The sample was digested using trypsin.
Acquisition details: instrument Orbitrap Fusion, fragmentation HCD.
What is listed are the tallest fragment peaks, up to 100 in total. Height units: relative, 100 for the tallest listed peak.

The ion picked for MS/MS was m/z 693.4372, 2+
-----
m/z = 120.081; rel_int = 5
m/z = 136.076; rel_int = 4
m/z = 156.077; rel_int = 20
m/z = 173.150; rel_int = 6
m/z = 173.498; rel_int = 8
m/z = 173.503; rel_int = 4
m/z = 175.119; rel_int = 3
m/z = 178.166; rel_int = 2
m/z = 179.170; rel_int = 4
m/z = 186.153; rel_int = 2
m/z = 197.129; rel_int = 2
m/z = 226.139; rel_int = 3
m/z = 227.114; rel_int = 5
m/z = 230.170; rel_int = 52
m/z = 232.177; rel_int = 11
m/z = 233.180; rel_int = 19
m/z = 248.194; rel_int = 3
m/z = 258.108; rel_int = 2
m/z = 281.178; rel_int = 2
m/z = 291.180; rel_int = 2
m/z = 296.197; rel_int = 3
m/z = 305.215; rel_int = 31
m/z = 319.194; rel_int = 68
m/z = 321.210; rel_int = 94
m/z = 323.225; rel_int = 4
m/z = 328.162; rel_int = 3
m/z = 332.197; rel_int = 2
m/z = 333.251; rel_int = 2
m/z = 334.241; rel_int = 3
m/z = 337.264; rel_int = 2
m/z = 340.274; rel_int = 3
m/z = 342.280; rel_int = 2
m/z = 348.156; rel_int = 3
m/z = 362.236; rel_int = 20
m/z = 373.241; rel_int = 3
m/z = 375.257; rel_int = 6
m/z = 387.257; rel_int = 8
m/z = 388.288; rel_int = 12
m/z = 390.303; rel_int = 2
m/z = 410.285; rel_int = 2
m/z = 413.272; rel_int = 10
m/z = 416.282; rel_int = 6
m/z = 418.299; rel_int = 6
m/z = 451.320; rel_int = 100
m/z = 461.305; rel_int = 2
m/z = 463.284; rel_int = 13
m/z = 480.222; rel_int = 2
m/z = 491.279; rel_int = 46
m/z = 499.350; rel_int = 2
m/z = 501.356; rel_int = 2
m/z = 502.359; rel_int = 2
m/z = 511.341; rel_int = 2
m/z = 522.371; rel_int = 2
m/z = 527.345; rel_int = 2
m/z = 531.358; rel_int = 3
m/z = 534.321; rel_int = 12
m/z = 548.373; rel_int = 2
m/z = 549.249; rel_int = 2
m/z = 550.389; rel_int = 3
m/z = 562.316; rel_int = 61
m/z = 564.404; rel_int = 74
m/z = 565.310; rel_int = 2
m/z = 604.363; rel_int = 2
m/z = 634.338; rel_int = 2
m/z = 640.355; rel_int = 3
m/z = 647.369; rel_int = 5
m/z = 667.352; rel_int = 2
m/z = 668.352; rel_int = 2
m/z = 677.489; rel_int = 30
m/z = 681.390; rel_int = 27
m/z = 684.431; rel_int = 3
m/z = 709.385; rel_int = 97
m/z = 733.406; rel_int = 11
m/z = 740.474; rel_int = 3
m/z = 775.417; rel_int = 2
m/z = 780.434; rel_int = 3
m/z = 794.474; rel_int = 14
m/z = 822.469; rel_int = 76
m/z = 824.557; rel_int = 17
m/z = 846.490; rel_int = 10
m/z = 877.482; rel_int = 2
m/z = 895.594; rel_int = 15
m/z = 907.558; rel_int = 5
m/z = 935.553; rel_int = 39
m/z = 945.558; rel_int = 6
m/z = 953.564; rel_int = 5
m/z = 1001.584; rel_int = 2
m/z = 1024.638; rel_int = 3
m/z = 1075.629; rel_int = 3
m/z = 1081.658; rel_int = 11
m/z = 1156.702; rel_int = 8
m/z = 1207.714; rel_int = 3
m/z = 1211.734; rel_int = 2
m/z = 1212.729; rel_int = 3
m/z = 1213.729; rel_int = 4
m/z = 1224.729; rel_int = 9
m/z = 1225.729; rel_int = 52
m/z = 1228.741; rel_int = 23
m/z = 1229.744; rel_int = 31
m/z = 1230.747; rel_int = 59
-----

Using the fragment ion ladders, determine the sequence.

The uncharged mass of the precursor at m/z 693.4372 (2+) is 1384.860 Da.

y ions: C-terminus first, starting mass water plus a proton (19.018):
y1 451.320: +432.302 = K(+304.21)
y2 564.404: +113.084 = L/I
y3 677.489: +113.085 = L/I
y4 824.557: +147.068 = F
y5 895.594: +71.037 = A
y6 1024.638: +129.044 = E
From the last y ion up to MH+: 361.23 = G with the terminal +304.21

b-ion ladder, read starting at the N-terminus, from a single proton (1.007):
b1 362.236: +361.229 = G with the terminal +304.21
b2 491.279: +129.043 = E
b3 562.316: +71.037 = A
b4 709.385: +147.069 = F
b5 822.469: +113.084 = L/I
b6 935.553: +113.084 = L/I
Gap between the last b ion and the whole peptide (MH+, less water): 432.30 = K(+304.21)

The peptide comes out as [TMTpro]-GEAFILK[TMTpro], calculated mass 1384.858 Da. Caveat: nothing in these steps tells L from I.

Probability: 98%
Assignments: 120.081 imm. F, 305.215 cleaved tag, 332.197 internal AFI, 334.241 a1, 348.156 internal EAF, 362.236 b1, 451.320 y1, 463.284 a2, 491.279 b2, 534.321 a3, 562.316 b3, 564.404 y2, 677.489 y3, 681.390 a4, 684.431 parent-H2O++, 709.385 b4, 794.474 a5, 822.469 b5, 824.557 y4, 895.594 y5, 907.558 a6, 935.553 b6, 1024.638 y6